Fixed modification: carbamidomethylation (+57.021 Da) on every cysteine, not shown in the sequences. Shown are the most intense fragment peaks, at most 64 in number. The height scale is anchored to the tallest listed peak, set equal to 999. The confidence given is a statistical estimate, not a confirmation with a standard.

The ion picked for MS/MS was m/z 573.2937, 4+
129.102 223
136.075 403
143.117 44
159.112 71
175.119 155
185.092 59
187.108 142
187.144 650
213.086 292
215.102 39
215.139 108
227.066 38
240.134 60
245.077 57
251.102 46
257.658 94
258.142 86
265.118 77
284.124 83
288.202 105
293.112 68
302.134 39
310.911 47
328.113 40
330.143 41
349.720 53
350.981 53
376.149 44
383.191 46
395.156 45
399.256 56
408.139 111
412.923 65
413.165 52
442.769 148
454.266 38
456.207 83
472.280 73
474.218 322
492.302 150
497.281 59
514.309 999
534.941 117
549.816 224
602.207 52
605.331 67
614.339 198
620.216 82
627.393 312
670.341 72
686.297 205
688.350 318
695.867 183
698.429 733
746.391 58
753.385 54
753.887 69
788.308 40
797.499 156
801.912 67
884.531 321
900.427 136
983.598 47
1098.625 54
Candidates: {"TIKETDPDYEDVSVALPNKR": 0.99}
Molecular formula: C99H160N26O36 | Theoretical neutral mass: 2289.1489 Da | Precursor mass error: -1.4 ppm | Matched intensity: 87% | Bonds covered: 14 of 19 | Protein: YEATS domain-containing protein 2 (YEATS2, Q9ULM3) | Protein positions: 7-26 | Precursor neutral mass: 2289.146 Da
Interpreted peaks: 175.119 -> y1 +R; 514.309 -> y4 +PNK; 257.658 -> y4^2; 627.393 -> y5 +L; 698.429 -> y6 +A; 349.720 -> y6^2; 797.499 -> y7 +V; 399.256 -> y7^2; 884.531 -> y8 +S; 442.769 -> y8^2; 983.598 -> y9 +V; 492.302 -> y9^2; 1098.625 -> y10 +D; 549.816 -> y10^2; 614.339 -> y11^2 +E; 695.867 -> y12^2 +Y; 753.385 -> y13^2 +D; 801.912 -> y14^2 +P; 534.941 -> y14^3; 215.139 -> b2 +TI; 472.280 -> b4 +KE; 688.350 -> b6 +TD; 900.427 -> b8 +PD; 497.281 -> y4-NH3; 605.331 -> y11-H2O^2; 454.266 -> b4-H2O; 670.341 -> b6-H2O; 187.144 -> a2; 159.112 -> VS-CO internal; 185.092 -> DP-CO internal; 187.108 -> VS internal; 213.086 -> DP internal; 215.102 -> DV internal; 227.066 -> ED-H2O internal; 240.134 -> KE-H2O internal; 245.077 -> ED internal; 258.142 -> KE internal; 265.118 -> YE-CO internal; 284.124 -> DVS-H2O internal; 293.112 -> YE internal; 302.134 -> DVS internal; 328.113 -> DPD internal; 376.149 -> PDY internal; 408.139 -> DYE internal; 474.218 -> KETD internal; 620.216 -> PDYED internal; 136.075 -> immonium Y; 753.887 -> y13^2 iso1

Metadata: This sample is of Homo sapiens origin. Digested with trypsin. Peptide fragmentation: HCD.